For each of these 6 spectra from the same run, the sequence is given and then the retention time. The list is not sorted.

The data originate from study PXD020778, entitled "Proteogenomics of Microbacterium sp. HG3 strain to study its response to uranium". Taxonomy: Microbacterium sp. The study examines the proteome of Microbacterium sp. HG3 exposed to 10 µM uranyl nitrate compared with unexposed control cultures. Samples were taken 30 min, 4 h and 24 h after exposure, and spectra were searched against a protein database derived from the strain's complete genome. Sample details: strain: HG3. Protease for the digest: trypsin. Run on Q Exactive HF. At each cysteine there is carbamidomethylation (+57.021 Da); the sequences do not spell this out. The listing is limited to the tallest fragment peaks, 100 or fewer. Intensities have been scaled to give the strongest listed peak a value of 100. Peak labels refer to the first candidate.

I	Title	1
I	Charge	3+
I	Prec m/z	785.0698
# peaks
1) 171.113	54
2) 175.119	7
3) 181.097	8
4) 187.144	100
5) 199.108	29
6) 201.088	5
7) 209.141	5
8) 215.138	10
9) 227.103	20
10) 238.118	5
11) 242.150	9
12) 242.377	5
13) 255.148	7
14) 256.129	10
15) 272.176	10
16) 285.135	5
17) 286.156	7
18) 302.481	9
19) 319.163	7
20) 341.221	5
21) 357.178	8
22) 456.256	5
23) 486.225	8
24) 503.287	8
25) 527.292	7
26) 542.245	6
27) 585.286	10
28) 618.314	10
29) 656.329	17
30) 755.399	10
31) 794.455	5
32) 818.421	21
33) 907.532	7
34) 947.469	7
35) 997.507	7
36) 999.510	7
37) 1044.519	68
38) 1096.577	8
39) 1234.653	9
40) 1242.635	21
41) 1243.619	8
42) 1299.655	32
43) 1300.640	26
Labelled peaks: 319.16 = y3, 503.29 = y5, 618.31 = y6, 818.42 = y8, 947.47 = y9, 1044.52 = y10, 1242.64 = y12, 1299.66 = y13, 171.11 = b2, 486.23 = b5, 656.33 = b7, 755.40 = b8, 181.10 = internal PT-H2O, 199.11 = internal PT, 227.10 = internal PE, 242.15 = internal AGL, 256.13 = internal GPT, 286.16 = internal VW, 341.22 = internal AGLV, 357.18 = internal DAGL, 542.25 = internal PESID
Candidates:
#1 AVEDAGLVWIGPTPESIDALGDK: near certain, 99%
Retention time: 106.4 min

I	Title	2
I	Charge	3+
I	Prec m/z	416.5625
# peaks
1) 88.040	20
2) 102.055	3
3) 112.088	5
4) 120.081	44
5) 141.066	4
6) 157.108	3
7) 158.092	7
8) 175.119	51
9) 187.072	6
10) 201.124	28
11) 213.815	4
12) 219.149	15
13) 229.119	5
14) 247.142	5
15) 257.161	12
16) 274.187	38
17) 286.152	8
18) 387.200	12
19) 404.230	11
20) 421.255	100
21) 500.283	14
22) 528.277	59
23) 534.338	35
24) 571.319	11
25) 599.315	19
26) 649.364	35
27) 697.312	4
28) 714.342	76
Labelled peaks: 175.12 = y1, 274.19 = y2, 421.26 = y3, 534.34 = y4, 649.36 = y5, 286.15 = b2, 528.28 = b4, 599.32 = b5, 714.34 = b6, 157.11 = y1-H2O, 158.09 = y1-NH3, 257.16 = y2-NH3, 404.23 = y3-NH3, 697.31 = b6-NH3, 387.20 = a3, 500.28 = a4, 571.32 = a5, 187.07 = internal AD, 201.12 = internal DI-CO, 219.15 = internal FV-CO, 229.12 = internal DI, 247.14 = internal FV, 88.04 = Imm-D, 102.06 = Imm-E, 112.09 = Imm-R-NH3, 120.08 = Imm-F
Candidates:
#1 REELADIFVR: near certain, 99%
Retention time: 59.2 min

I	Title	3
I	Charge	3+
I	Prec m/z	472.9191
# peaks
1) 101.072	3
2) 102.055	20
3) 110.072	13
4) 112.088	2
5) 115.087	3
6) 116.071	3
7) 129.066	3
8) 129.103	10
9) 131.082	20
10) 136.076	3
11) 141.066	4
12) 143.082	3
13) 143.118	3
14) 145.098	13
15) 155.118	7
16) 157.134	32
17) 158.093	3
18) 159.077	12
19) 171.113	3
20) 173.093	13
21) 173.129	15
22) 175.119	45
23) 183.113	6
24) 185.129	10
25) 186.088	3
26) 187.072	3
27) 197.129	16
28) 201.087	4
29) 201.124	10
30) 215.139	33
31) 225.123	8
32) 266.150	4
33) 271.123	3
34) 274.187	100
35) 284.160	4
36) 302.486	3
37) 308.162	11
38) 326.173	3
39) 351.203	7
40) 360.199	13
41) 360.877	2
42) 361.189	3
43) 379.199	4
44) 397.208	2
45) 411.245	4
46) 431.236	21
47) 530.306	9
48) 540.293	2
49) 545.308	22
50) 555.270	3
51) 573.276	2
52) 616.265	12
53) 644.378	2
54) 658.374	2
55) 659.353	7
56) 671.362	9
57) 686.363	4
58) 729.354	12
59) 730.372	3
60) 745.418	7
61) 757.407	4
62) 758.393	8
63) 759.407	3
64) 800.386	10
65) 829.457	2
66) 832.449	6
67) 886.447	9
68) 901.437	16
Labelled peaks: 175.12 = y1, 360.20 = y3, 431.24 = y4, 530.31 = y5, 659.35 = y6, 730.37 = y7, 573.28 = b5, 686.36 = b6, 757.41 = b7, 379.20 = b7^2, 886.45 = b8, 158.09 = y1-NH3, 271.12 = b2-NH3, 555.27 = b5-H2O, 658.37 = a6, 101.07 = Imm-Q, 102.06 = Imm-E, 112.09 = Imm-R-NH3
Candidates:
#1 MRPTSLAEVAGQR with an M+1 precursor: very likely, 90%
#2 VLM[Oxidation]PWSRAADVR: long shot, 5%
Retention time: 30.0 min

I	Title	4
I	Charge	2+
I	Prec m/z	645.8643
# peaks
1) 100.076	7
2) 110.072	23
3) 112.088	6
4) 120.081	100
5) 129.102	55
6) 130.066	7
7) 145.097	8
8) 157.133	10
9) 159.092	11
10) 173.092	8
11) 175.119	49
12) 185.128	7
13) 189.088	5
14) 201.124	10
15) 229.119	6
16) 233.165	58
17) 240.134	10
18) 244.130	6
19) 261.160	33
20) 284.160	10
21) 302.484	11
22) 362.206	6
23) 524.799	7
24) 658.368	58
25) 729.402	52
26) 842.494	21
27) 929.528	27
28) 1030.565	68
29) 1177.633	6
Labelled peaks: 175.12 = y1, 658.37 = y5, 729.40 = y6, 842.49 = y7, 929.53 = y8, 1030.57 = y9, 1177.63 = y10, 261.16 = b2, 362.21 = b3, 233.17 = a2, 157.13 = internal LA-CO, 185.13 = internal LA, 189.09 = internal TS, 201.12 = internal SL, 112.09 = Imm-R-NH3, 120.08 = Imm-F, 159.09 = Imm-W
Candidates:
#1 IFTSLAPVWTR: near certain, 99%
Retention time: 82.6 min

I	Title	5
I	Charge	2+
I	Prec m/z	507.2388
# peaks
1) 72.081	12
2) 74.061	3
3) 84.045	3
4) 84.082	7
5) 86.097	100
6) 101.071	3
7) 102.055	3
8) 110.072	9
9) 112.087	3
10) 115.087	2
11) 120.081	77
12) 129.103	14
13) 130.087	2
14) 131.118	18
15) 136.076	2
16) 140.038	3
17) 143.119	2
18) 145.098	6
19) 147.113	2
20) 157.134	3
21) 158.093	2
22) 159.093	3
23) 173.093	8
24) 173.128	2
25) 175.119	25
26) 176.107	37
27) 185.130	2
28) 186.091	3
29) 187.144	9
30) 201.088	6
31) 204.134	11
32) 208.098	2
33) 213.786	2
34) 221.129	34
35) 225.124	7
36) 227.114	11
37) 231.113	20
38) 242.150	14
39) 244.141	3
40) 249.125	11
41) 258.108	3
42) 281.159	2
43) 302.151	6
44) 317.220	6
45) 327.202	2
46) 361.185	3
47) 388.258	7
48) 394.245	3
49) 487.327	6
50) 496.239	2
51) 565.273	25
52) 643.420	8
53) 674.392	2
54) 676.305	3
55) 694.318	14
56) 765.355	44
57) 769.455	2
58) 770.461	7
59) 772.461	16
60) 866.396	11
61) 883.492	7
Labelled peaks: 175.12 = y1, 361.19 = y3, 565.27 = y5, 694.32 = y6, 765.36 = y7, 866.40 = y8, 249.13 = b2, 158.09 = y1-NH3, 676.31 = y6-H2O, 231.11 = b2-H2O, 302.15 = b3-H2O, 221.13 = a2, 145.10 = internal TA-CO, 173.09 = internal TA, 201.09 = internal AE, 258.11 = internal AEG, 74.06 = Imm-T, 84.05 = Imm-E-H2O, 102.06 = Imm-E, 112.09 = Imm-R-NH3, 120.08 = Imm-F
Candidates:
#1 FTAEGFGER: near certain, 99%
Likely interfering peptide: IQEGVVALGK, charge 2, m/z 507.30; its peaks: 147.11 = y1, 204.13 = y2, 242.15 = b2, 317.22 = y3, 388.26 = y4, 487.33 = y5, 643.42 = y7, 772.46 = y8
Retention time: 36.2 min

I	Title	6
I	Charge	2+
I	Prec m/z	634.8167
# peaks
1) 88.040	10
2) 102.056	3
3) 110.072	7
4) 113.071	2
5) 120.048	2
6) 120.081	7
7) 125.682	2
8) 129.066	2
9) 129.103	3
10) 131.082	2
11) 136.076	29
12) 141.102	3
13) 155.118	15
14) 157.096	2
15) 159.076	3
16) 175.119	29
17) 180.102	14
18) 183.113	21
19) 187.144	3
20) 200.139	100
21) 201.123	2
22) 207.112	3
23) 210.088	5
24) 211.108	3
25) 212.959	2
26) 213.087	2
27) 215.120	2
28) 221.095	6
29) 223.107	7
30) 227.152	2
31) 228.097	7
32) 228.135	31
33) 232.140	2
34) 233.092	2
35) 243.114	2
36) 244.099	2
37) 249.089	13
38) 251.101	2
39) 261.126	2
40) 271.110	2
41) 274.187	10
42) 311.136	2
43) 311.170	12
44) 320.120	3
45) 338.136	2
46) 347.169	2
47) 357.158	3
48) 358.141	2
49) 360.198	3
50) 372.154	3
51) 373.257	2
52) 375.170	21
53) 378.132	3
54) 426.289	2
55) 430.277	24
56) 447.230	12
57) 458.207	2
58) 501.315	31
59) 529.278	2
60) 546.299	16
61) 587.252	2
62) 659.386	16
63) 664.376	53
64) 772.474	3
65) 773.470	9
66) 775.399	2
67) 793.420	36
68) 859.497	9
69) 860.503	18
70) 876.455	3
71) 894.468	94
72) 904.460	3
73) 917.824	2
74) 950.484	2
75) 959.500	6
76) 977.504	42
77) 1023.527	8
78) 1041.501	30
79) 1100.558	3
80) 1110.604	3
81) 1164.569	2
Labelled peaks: 175.12 = y1, 274.19 = y2, 373.26 = y3, 430.28 = y4, 501.32 = y5, 664.38 = y6, 793.42 = y7, 894.47 = y8, 1041.50 = y9, 228.14 = b2, 375.17 = b3, 876.46 = y8-H2O, 977.50 = y9-CH4SO, 211.11 = b2-NH3, 311.17 = b3-CH4SO, 357.16 = b3-H2O, 358.14 = b3-NH3, 458.21 = b4-H2O, 587.25 = b5-H2O, 200.14 = a2, 129.07 = internal AG, 129.10 = internal GV-CO, 157.10 = internal GV, 221.10 = internal M[Oxidation]T-CO, 249.09 = internal M[Oxidation]T, 261.13 = internal LM[Oxidation], 378.13 = internal M[Oxidation]TE, 102.06 = Imm-E, 136.08 = Imm-Y
Candidates:
#1 NLM[Oxidation]TEYAGVVR: near certain, 99%
Likely interfering peptide: ASSYSLIVSQGR, charge 2, m/z 634.34; its peaks: 159.08 = b2, 232.14 = y2, 360.20 = y3, 447.23 = y4, 546.30 = y5, 659.39 = y6, 859.50 = y8
Retention time: 44.7 min